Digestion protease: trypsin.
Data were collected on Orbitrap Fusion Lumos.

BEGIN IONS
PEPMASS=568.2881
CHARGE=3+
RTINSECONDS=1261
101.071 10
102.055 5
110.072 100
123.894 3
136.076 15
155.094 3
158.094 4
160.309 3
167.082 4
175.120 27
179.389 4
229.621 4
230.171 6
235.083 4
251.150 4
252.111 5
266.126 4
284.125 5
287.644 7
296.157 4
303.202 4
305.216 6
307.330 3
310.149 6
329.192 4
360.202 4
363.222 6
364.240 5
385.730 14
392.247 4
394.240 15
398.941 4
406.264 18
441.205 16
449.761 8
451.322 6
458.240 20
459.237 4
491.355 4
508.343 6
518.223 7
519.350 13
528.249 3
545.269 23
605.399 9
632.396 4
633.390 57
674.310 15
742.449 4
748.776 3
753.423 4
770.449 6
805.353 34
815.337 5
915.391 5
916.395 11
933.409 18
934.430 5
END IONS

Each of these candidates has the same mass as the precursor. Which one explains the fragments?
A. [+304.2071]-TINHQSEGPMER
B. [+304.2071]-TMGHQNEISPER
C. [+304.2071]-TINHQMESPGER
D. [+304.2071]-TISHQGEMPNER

Option C, [+304.2071]-TINHQMESPGER. The b and y ions that match come to 9 for A, 2 for B, 13 for C and 3 for D.

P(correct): 0.99
Annotated peaks: 101.071 [Imm-Q]; 102.055 [Imm-E]; 110.072 [Imm-H]; 158.094 [y1-NH3]; 175.120 [y1]; 229.621 [y4²⁺]; 252.111 [int(NH)]; 266.126 [int(HQ)]; 284.125 [int(PGE)]; 305.216 [cleaved tag]; 385.730 [b4²⁺]; 406.264 [b1]; 441.205 [y4-NH3]; 449.761 [b5²⁺]; 458.240 [y4]; 491.355 [a2]; 519.350 [b2]; 528.249 [y5-NH3]; 545.269 [y5]; 605.399 [a3]; 633.390 [b3]; 674.310 [y6]; 753.423 [b4-NH3]; 770.449 [b4]; 805.353 [y7]; 915.391 [y8-H2O]; 916.395 [y8-NH3]; 933.409 [y8]